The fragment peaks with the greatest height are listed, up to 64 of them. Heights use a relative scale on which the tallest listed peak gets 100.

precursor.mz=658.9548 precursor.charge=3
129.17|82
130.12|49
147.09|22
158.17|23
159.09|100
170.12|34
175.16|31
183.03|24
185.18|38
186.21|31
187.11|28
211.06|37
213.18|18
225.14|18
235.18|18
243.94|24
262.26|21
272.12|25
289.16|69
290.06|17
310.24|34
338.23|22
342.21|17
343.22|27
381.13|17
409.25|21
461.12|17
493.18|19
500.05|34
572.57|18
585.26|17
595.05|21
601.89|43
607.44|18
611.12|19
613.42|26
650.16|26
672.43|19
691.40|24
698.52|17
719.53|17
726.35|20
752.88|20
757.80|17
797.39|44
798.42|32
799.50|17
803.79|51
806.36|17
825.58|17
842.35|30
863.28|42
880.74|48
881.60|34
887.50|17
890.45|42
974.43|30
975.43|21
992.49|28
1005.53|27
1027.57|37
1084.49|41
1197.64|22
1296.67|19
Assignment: TC[+57.0215]THILAWEGDDDNEAK, probability 0.99
PTMs: carbamidomethylation on C2
Theoretical neutral mass: 1973.8425 Da
Error: +0.0 ppm
Cleavages seen: 10 of 16
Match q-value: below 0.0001
Protein: Energy-dependent translational throttle protein EttA (ettA, I7FI28)
Taxon: Mycolicibacterium smegmatis
Precursor neutral mass: 1973.843 Da
Residues whose order the peaks leave open: T1-C2, T3-H4, N14-A16
What each peak is: 159.09 = imm(W), 129.17 = y1-H2O+, 797.39 = b7+, 863.28 = y8+, 500.05 = b4+, 992.49 = y9+, 613.42 = b5+, 691.40 = y6+ or b12-H2O++, 147.09 = y1+, 262.26 = b2+, 726.35 = b6+, 757.80 = b13++, 806.36 = y7+, 585.26 = b10++ or a5+, 461.12 = y4+

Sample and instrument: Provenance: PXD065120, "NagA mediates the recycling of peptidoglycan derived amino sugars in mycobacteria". Species: Mycolicibacterium smegmatis. Cells grown in 7H9 to OD600 0.8, lysed by lysozyme, bead-beating and sonication; proteins run briefly on SDS-PAGE, in-gel trypsin digestion; nanoLC on Orbitrap Fusion, HCD, label-free. Conditions of this sample: material: whole cells; medium: Middlebrook 7H9; time: mid-exponential phase (OD600 0.8); genotype: wild type. The proteins underwent trypsin digestion. Spectra from Orbitrap Fusion. Fragments were measured at unit resolution, so match them within 0.5 m/z.